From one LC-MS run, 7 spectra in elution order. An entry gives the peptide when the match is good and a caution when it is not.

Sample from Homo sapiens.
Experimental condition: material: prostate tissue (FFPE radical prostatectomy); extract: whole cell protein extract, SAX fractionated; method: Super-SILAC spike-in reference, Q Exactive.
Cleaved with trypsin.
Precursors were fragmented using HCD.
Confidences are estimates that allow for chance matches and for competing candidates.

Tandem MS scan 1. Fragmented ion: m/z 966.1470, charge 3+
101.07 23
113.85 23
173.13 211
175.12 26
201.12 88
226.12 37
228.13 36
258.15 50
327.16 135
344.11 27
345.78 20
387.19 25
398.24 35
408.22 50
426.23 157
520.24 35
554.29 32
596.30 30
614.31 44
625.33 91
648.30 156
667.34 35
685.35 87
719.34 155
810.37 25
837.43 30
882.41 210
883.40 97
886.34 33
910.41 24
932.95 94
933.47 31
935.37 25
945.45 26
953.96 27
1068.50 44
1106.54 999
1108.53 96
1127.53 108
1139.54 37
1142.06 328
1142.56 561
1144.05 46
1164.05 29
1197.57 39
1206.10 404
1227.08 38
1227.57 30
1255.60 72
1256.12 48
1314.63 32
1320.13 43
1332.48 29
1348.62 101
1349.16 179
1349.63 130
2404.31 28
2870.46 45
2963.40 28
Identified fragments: 175.12 is y1+, 520.24 is y6+, 648.30 is y8+, 719.34 is y9+, 882.41 is y10+, 1068.50 is y12+, 1139.54 is y13+, 932.95 is y21++, 1106.54 is y24++, 1142.06 is y25++, 1206.10 is y26++, 1255.60 is y27++, 387.19 is b4+, 614.31 is b6+, 685.35 is b7+, 1197.57 is y26-NH3++, 596.30 is b6-H2O+, 667.34 is b7-H2O+, 1142.56 is b12-H2O+, 228.13 is internal VQ, 258.15 is internal LGS, 101.07 is imm(Q)
Peptide: (ac)-SLGSVQAPSYGARPVSSAASVYAGAGGSGSR (highly likely)
Observed mass: 2895.419 Da
Residues whose order the peaks leave open: S1-S4, P8-Y10, G11-A18, S20-V21, G24-A25, G26-S30

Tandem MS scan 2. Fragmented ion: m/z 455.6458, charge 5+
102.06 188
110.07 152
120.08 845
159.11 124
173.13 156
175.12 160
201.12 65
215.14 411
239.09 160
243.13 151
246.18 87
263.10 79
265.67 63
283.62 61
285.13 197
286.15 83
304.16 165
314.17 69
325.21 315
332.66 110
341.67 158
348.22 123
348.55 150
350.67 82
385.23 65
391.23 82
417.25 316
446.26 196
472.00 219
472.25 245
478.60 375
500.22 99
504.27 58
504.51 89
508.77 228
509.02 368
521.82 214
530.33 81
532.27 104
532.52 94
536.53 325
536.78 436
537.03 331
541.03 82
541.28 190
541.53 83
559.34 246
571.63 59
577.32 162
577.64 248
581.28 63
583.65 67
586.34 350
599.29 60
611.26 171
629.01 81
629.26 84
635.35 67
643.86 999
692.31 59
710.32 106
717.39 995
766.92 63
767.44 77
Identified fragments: 175.12 is y1+, 304.16 is y2+, 417.25 is y3+, 530.33 is y4+, 265.67 is y4++, 521.82 is y8++, 348.22 is y8+++, 586.34 is y9++, 391.23 is y9+++, 643.86 is y10++, 717.39 is y11++, 478.60 is y11+++, 766.92 is y12++, 629.01 is y15+++, 243.13 is b2+, 215.14 is a2+, 263.10 is internal FD, 285.13 is internal FH, 102.06 is imm(E), 110.07 is imm(H), 120.08 is imm(F), 348.55 is y8+++ 13C
Peptide: LEFHQSVFDELRDKLLER (almost certain)
Observed mass: 2273.193 Da
Residues whose order the peaks leave open: L1-E2, H4-S6, L11-K14

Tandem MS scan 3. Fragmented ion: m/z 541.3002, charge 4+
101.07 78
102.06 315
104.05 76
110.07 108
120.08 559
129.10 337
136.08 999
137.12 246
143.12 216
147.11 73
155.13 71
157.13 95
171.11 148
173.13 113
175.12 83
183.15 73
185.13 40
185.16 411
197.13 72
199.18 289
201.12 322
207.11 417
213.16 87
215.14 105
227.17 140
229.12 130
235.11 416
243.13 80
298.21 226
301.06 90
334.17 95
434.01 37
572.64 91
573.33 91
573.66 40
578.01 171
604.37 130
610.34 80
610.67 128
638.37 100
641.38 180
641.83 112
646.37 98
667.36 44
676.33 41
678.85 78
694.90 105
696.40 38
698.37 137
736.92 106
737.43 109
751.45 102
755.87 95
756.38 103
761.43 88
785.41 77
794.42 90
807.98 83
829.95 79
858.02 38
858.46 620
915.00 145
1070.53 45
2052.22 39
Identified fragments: 147.11 is y1+, 646.37 is y5+, 736.92 is y12++, 794.42 is y13++, 829.95 is y14++, 858.46 is y15++, 572.64 is y15+++, 915.00 is y16++, 610.34 is y16+++, 235.11 is b2+, 334.17 is b3+, 129.10 is y1-H2O+, 785.41 is b8-H2O+, 207.11 is a2+, 102.06 is imm(E), 136.08 is imm(Y), 610.67 is y16+++ 13C, 737.43 is y12++ 13C
Peptide: YAVIGADLRDLSELEEKLK (highly likely)
Observed mass: 2161.172 Da
Residues whose order the peaks leave open: Y1-A2, L8-L14, E15-L18

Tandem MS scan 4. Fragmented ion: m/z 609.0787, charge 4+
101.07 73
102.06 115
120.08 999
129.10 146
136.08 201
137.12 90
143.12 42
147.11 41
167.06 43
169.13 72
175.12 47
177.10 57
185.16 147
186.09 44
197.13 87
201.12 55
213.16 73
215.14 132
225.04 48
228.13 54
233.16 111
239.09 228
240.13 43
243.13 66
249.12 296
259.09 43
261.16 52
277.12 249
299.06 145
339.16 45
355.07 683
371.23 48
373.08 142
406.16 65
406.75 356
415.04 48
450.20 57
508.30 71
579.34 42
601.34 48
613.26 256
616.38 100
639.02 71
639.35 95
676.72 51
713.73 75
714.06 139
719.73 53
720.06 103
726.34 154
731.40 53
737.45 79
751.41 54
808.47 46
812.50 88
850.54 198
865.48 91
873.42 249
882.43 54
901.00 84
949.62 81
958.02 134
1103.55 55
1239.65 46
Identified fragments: 175.12 is y1+, 616.38 is y5+, 812.50 is y7+, 406.75 is y7++, 865.48 is y15++, 901.00 is y16++, 958.02 is y17++, 639.02 is y17+++, 676.72 is y18+++, 719.73 is y19+++, 277.12 is b2+, 406.16 is b3+, 249.12 is a2+, 102.06 is imm(E), 120.08 is imm(F), 639.35 is y17+++ 13C, 720.06 is y19+++ 13C
Peptide: FEELNADLFRGTLDPVEKALR (highly likely)
Observed mass: 2432.286 Da
Residues whose order the peaks leave open: F1-E2, D7-D14, P15-V16, E17-L20

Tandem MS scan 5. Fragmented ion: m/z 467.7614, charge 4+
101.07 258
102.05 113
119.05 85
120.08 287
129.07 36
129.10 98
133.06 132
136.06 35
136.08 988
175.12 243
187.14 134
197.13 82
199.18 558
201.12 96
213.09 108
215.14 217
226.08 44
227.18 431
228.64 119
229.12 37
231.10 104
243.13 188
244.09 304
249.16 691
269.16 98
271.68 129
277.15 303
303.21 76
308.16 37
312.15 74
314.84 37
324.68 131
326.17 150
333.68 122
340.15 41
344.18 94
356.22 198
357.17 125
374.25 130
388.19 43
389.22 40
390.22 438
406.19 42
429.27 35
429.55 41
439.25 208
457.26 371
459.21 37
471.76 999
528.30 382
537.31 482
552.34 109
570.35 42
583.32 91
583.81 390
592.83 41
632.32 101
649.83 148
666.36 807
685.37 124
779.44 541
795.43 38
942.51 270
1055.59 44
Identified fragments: 175.12 is y1+, 303.21 is y2+, 374.25 is y3+, 537.31 is y4+, 269.16 is y4++, 666.36 is y5+, 333.68 is y5++, 779.44 is y6+, 390.22 is y6++, 942.51 is y7+, 471.76 is y7++, 314.84 is y7+++, 1055.59 is y8+, 528.30 is y8++, 649.83 is y10++, 227.18 is b2+, 356.22 is b3+, 457.26 is b4+, 570.35 is b5+, 685.37 is b6+, 324.68 is y5-H2O++, 583.32 is y9-H2O++, 583.81 is y9-NH3++, 439.25 is b4-H2O+, 552.34 is b5-H2O+, 795.43 is b7-H2O+, 199.18 is a2+, 429.27 is a4+, 187.14 is internal TI-CO, 197.13 is internal TI-H2O, 201.12 is internal ID-CO, 213.09 is internal ET-H2O, 215.14 is internal TI, 229.12 is internal ID, 231.10 is internal ET, 243.13 is internal LE, 244.09 is internal DQ, 249.16 is internal LY-CO, 277.15 is internal LY, 326.17 is internal LET-H2O, 344.18 is internal LET, 357.17 is internal IDQ, 388.19 is internal YLE-H2O, 406.19 is internal YLE, 459.21 is internal ETID, 101.07 is imm(Q), 102.05 is imm(E), 136.08 is imm(Y)
Peptide: LLETIDQLYLEYAKR (almost certain)
Observed mass: 1867.016 Da
Residues whose order the peaks leave open: none

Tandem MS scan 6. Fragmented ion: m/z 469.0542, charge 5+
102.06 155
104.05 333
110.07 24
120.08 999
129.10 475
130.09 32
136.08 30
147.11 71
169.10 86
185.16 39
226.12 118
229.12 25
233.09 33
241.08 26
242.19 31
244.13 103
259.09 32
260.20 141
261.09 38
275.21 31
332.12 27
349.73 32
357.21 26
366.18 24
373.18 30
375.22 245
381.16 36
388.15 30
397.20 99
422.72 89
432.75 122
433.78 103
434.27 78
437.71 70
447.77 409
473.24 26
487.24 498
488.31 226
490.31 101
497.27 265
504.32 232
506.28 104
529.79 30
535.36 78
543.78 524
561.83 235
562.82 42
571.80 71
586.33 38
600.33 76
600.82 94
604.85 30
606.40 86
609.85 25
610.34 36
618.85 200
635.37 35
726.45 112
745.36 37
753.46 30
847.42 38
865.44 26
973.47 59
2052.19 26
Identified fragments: 147.11 is y1+, 275.21 is y2+, 535.36 is y4+, 606.40 is y5+, 753.46 is y6+, 506.28 is y8++, 571.80 is y9++, 745.36 is b6+, 373.18 is b6++, 422.72 is b7++, 973.47 is b8+, 487.24 is b8++, 543.78 is b9++, 600.33 is b10++, 129.10 is y1-H2O+, 130.09 is y1-NH3+, 432.75 is y7-H2O++, 497.27 is y8-H2O++, 185.16 is a2+, 229.12 is internal VE, 233.09 is internal ME-CO, 241.08 is internal EE-H2O, 242.19 is internal LK, 259.09 is internal EE, 261.09 is internal ME, 366.18 is internal EHV, 102.06 is imm(E), 104.05 is imm(M), 110.07 is imm(H), 120.08 is imm(F), 600.82 is b10++ 13C
Peptide: VLHEEHVELLMEEFAFLKK (almost certain)
Observed mass: 2340.235 Da
Residues whose order the peaks leave open: V1-H6, F16-L17

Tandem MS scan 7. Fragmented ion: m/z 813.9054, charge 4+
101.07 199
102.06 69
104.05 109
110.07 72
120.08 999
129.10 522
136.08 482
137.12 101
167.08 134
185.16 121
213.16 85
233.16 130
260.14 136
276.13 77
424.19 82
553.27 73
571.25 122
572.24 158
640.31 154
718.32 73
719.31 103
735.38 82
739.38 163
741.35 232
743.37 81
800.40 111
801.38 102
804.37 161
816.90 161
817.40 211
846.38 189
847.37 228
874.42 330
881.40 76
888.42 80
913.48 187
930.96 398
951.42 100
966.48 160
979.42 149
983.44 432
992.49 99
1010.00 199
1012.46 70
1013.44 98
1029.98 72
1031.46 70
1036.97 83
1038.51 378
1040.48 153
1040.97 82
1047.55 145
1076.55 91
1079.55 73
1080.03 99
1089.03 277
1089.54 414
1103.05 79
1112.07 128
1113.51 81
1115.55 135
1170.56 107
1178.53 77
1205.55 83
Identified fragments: 553.27 is y5+, 640.31 is y6+, 741.35 is y7+, 888.42 is y8+, 1115.55 is y10+, 743.37 is y13++, 816.90 is y14++, 874.42 is y15++, 930.96 is y16++, 966.48 is y17++, 1010.00 is y18++, 1038.51 is y19++, 1089.03 is y20++, 1170.56 is y21++, 260.14 is b2+, 800.40 is b8+, 913.48 is b9+, 1076.55 is b10+, 1029.98 is y19-NH3++, 1080.03 is y20-H2O++, 104.05 is imm(M), 120.08 is imm(F), 136.08 is imm(Y), 817.40 is y14++ 13C, 1089.54 is y20++ 13C
Peptide: MKPLDGSALYTGSALDFVRN(deam)NLFTSSAGYR (more likely than not) / MKPLDGSALYTGSALDFVRNN(deam)LFTSSAGYR (less likely)
Localization is not certain.
Observed mass: 3251.592 Da